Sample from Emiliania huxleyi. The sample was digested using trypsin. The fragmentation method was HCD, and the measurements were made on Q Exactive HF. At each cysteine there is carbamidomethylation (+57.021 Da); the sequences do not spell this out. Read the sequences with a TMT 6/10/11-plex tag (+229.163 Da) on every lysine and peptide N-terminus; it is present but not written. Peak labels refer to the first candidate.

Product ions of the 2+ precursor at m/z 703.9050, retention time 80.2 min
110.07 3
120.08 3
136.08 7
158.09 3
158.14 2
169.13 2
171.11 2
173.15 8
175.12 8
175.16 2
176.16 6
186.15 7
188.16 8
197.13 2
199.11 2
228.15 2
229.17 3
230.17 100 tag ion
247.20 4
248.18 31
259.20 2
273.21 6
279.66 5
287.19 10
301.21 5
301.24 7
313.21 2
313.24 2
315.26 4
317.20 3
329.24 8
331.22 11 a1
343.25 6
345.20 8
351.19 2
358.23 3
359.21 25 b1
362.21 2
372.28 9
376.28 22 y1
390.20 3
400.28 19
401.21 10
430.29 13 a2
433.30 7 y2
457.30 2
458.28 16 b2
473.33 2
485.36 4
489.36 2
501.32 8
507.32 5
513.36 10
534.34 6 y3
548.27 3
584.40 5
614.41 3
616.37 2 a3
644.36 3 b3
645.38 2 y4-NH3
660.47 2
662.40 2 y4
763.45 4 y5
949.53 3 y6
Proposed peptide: EVWTQTGK
Conf.: confident
Other contenders: none found
Modifications: only the fixed ones; Calculated monoisotopic mass: 1405.7971 Da; Explained intensity: 45%; Backbone bonds with an ion: 7 of 7; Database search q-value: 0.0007; Order taken from the database: none